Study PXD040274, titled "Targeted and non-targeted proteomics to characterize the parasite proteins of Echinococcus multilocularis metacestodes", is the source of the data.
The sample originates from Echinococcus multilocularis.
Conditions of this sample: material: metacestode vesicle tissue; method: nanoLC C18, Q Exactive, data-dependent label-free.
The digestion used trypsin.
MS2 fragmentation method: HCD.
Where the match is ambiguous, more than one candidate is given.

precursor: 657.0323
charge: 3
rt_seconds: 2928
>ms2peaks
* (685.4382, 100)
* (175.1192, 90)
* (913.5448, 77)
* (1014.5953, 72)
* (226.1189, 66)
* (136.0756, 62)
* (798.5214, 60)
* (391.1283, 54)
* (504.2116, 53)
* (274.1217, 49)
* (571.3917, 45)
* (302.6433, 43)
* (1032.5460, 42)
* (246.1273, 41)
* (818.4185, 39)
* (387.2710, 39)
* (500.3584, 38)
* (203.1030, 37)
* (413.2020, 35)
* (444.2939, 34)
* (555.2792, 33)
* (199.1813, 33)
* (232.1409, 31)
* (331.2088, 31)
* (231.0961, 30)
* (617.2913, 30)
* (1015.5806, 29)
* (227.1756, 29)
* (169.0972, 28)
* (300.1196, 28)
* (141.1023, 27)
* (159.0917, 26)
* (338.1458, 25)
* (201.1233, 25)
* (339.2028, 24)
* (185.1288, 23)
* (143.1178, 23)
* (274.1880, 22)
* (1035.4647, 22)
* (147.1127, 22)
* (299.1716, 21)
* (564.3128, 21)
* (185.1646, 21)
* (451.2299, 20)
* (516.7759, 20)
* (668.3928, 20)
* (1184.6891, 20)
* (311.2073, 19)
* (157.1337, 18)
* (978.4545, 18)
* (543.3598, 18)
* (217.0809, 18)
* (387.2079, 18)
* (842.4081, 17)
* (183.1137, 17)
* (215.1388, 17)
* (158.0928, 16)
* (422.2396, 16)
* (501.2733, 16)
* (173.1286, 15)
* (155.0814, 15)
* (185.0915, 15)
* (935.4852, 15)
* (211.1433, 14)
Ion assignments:
| m/z | ion |
|---|---|
| 175.12 | y1 |
| 274.19 | y2 |
| 387.27 | y3 |
| 500.36 | y4 |
| 571.39 | y5 |
| 685.44 | y6 |
| 798.52 | y7 |
| 913.54 | y8 |
| 1014.60 | y9 |
| 1184.69 | y11 |
| 231.10 | b2 |
| 391.13 | b3 |
| 504.21 | b4 |
| 617.29 | b5 |
| 842.41 | b8 |
| 158.09 | y1-NH3 |
| 668.39 | y13-NH3(2+) |
| 203.10 | a2 |
| 141.10 | PA-CO internal |
| 157.13 | AL-CO internal |
| 169.10 | PA internal |
| 185.13 | AL internal |
| 199.18 | LI-CO internal |
| 211.14 | IP internal |
| 215.14 | LT internal |
| 217.08 | TD internal |
| 226.12 | PAG internal |
| 227.18 | LI internal |
| 246.13 | C(+57.02)L-CO internal |
| 274.12 | C(+57.02)L internal |
| 299.17 | LNA internal |
| 339.20 | IPAG internal |
| 387.21 | C(+57.02)LI internal |
| 555.28 | PAGLTD internal |
Top hit: TEC(+57.02)LIPAGLTDLNALIVR
Confidence in the match: secure
Alternatives: nothing close
Theoretical neutral mass: 1968.0714 Da | Matched intensity: 63% | Source protein: Importin 5 (EmuJ_000063800, A0A087VXA0) | Taxon: Echinococcus multilocularis | Order taken from the database: T1-E2, P6-A7